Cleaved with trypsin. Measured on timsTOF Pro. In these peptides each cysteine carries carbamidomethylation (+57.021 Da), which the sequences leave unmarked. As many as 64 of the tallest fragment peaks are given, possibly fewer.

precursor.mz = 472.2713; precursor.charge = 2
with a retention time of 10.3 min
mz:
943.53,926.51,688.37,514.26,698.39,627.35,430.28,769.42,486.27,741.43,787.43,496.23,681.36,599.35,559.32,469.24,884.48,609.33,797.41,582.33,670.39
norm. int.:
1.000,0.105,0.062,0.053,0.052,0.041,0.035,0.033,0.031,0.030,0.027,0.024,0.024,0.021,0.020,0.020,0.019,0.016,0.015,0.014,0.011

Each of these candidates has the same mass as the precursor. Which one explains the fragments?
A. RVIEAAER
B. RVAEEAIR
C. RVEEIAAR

C, RVEEIAAR.

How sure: confident
Assigned peaks: y4 (430.28) | a4 (486.27) | b4 (514.26) | y5 (559.32) | a5 (599.35) | b5-18 (609.33) | b5 (627.35) | a6 (670.39) | b6-17 (681.36) | y6 (688.37) | b6 (698.39) | a7 (741.43) | b7 (769.42) | y7 (787.43) | precursor (943.53)